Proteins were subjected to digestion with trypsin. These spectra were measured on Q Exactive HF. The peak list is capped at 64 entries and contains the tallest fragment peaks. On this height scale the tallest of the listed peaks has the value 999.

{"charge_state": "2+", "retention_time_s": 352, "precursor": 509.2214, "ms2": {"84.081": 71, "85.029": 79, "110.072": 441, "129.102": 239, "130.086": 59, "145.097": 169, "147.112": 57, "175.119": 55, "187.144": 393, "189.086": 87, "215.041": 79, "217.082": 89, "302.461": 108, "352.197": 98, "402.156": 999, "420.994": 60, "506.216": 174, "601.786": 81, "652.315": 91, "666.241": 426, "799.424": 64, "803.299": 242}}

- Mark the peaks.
  110.072 -> imm. H | 175.119 -> y1 | 187.144 -> a2 | 352.197 -> b3 | 402.156 -> y6(2+) | 506.216 -> y4 | 666.241 -> y5 | 803.299 -> y6

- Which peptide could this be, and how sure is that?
  TLHC[Carbamidomethyl]C[Carbamidomethyl]GNR - 99%

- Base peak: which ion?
  That's y6(2+) at m/z 402.156, in other words the last 6 residues (HCCGNR), charge 2+.